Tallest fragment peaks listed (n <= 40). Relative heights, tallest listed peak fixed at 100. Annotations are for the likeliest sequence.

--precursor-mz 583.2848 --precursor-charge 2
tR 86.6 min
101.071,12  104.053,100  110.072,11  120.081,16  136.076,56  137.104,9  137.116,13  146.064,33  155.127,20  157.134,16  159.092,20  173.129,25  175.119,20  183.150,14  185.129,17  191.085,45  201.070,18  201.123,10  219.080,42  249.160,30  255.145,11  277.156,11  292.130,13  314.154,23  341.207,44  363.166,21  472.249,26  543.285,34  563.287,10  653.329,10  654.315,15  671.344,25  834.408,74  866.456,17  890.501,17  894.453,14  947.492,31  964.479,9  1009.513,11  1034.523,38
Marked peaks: 155.127 = y1, 341.207 = y2, 472.249 = y3, 543.285 = y4, 671.344 = y5, 834.408 = y6, 947.492 = y7, 1034.523 = y8, 219.080 = b2, 137.116 = y1-H2O, 654.315 = y5-NH3, 201.070 = b2-H2O, 314.154 = b3-H2O, 191.085 = a2, 173.129 = int SI-CO, 201.123 = int SI, 249.160 = int IY-CO, 277.156 = int IY, 292.130 = int YQ, 363.166 = int YQA, 101.071 = imm(Q), 104.053 = imm(M), 136.076 = imm(Y), 159.092 = imm(W)
Top hit: MSIYQAMWK(+8.01)
Confidence: 0.99
Mods: a heavy SILAC label on K9
Molecular formula: C47[13C]6H80N10[15N]2O13S2
Calculated monoisotopic mass: 1164.5551 Da
Bond coverage: 8 of 8
Neutral mass: 1164.555 Da

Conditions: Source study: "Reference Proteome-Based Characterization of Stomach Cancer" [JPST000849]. The analysed material came from Homo sapiens. Recorded for this sample: strain: SNU-1; material: cells; health: stomach cancer; fraction: fraction 7. The peptides come from proteins digested with trypsin. The mass spectrometer used was Q Exactive, with HCD as the fragmentation method.